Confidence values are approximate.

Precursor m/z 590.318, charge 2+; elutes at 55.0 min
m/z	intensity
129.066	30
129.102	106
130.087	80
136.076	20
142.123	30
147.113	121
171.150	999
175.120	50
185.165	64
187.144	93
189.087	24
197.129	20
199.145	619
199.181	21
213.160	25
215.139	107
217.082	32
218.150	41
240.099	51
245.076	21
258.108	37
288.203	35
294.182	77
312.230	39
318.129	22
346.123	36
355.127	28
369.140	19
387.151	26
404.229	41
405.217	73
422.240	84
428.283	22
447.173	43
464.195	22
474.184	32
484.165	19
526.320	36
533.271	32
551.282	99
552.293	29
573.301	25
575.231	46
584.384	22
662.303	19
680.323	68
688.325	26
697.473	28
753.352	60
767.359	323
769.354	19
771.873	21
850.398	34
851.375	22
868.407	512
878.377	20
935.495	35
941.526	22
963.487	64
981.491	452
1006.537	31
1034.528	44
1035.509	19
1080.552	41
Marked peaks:
  147.113 y1
  294.182 y2
  422.240 y3
  551.282 y4
  680.323 y5
  767.359 y6
  868.407 y7
  981.491 y8
  1080.552 y9
  199.145 b2
  312.230 b3
  129.102 y1-H2O
  130.087 y1-NH3
  404.229 y3-H2O
  405.217 y3-NH3
  533.271 y4-H2O
  850.398 y7-H2O
  851.375 y7-NH3
  963.487 y8-H2O
  171.150 a2
  185.165 int. VI-CO
  187.144 int. IT-CO
  189.087 int. TS
  197.129 int. IT-H2O
  213.160 int. VI
  215.139 int. IT
  217.082 int. SE
  240.099 int. EQ-H2O
  258.108 int. EQ
  318.129 int. TSE
  346.123 int. SEE
  369.140 int. EEQ-H2O
  387.151 int. EEQ
  447.173 int. TSEE
  474.184 int. SEEQ
Hits: {"VVITSEEQFK": "99%"}
PTMs: none; Elemental formula: C53H86N12O18; Intensity explained: 84%; Bonds covered: 9 of 9; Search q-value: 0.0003; Neutral mass: 1178.621 Da; Residues the ladder does not order: none

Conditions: Species sampled: Bombyx mori. Proteolytic enzyme: trypsin. Fragmentation: HCD; instrument: Orbitrap Exploris 480.